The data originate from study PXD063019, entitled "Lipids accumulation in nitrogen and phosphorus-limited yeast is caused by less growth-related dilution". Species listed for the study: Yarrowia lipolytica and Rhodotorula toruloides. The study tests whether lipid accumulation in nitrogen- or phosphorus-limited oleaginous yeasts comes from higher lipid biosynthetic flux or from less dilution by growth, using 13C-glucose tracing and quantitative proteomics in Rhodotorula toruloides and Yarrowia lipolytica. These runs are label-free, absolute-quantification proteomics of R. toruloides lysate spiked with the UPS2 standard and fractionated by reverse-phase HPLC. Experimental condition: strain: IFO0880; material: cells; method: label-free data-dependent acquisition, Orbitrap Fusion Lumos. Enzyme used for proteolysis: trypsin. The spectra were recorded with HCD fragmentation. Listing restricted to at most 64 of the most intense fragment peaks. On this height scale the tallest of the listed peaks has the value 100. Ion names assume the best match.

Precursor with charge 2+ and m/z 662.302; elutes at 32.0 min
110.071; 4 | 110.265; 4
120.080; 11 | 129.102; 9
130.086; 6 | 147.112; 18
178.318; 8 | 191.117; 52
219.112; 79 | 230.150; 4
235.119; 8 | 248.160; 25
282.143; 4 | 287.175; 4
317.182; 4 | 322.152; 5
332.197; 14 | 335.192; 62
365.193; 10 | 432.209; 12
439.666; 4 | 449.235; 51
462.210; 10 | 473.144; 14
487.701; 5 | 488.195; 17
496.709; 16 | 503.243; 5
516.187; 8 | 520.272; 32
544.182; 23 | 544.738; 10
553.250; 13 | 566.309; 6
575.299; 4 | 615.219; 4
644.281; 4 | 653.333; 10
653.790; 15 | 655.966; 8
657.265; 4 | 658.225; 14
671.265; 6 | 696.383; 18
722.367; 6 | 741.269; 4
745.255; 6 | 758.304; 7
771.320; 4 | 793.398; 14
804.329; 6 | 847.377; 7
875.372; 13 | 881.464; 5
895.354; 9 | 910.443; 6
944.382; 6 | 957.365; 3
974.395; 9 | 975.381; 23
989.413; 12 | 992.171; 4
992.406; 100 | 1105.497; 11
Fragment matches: 992.406 y9, 219.112 b2, 335.192 y3, 191.117 a2, 449.235 y4, 520.272 y5, 248.160 y2, 975.381 y9-NH3, 544.182 int(PHSC[Trioxidation]A), 147.112 y1, 488.195 y9-NH3++, 496.709 y9++, 653.790 parent-NH3++, 332.197 b3, 473.144 int(PHSC[Trioxidation]), 658.225 int(PHSC[Trioxidation]AN), 553.250 y10++, 875.372 b8, 432.209 y4-NH3, 989.413 b9, 1105.497 y10, 120.080 F immonium, 544.738 y10-NH3++, 653.333 b6, 895.354 y8, 129.102 y1-H2O, 974.395 y9-H2O, 235.119 int(PH), 847.377 a8, 758.304 y7, 804.329 b7, 130.086 y1-NH3, 671.265 y6, 566.309 b5, 322.152 int(PHS), 503.243 y5-NH3, 487.701 y9-H2O++, 230.150 y2-H2O, 110.071 H immonium, 317.182 y3-H2O, 439.666 y8-NH3++, 741.269 y7-NH3
Potential peptides:
- AFLPHSC[Trioxidation]ANSTK: very likely, 90%
Molecular formula: C55H86N16O20S | Calculated monoisotopic mass: 1322.5925 Da | Intensity explained: 84% | Bond coverage: 10 of 11 | Stretches of unproven order: A1-F2